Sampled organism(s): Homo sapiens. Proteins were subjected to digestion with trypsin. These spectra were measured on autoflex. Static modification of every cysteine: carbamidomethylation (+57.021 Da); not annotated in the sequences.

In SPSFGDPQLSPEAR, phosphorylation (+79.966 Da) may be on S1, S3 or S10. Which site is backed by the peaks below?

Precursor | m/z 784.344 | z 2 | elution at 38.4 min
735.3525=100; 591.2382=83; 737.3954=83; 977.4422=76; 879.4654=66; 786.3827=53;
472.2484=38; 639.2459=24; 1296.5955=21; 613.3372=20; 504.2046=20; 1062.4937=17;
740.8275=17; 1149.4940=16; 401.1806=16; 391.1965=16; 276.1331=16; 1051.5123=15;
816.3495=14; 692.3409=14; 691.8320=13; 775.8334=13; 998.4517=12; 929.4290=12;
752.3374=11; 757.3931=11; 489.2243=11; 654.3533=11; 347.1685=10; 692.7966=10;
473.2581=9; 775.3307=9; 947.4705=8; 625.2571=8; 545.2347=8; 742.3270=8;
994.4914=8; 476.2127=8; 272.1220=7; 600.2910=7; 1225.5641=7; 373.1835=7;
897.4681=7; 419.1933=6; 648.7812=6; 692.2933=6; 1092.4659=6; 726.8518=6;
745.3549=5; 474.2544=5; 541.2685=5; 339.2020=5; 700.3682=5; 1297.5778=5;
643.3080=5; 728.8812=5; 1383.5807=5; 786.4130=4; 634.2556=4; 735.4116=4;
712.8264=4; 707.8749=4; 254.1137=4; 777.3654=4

The observation of b6 at 591.2382, y5 at 639.2459 and y8 at 977.4422 is consistent with S10 and inconsistent with S3. For b6 at 591.2382, y5 at 639.2459 and y8 at 977.4422, S10 gives a match and placement on S1 gives none. It sits on S10: SPSFGDPQLS[Phospho]PEAR.

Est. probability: 0.99
Explained peaks: 254.11 = b3-18; 272.12 = b3; 339.20 = PQL internal; 391.20 = a4; 401.18 = b4-18; 419.19 = b4; 472.25 = y4; 476.21 = b5; 489.22 = y8^2+; 504.20 = PSFGD internal; 541.27 = y5-98; 591.24 = b6; 639.25 = y5; 643.31 = y12-98^2+; 648.78 = y11^2+; 654.35 = y6-98; 691.83 = y13-98^2+; 692.29 = y12^2+; 692.80 = y12^2+ isotope; 735.35 = prec-98^2+; 740.83 = y13^2+; 752.34 = y6; 775.33 = prec-18^2+; 775.83 = prec-17^2+; 816.35 = b8; 879.47 = y8-98; 929.43 = b9; 977.44 = y8; 994.49 = y9-98; 998.45 = b10-98; 1051.51 = y10-98; 1092.47 = y9; 1149.49 = y10; 1383.58 = y12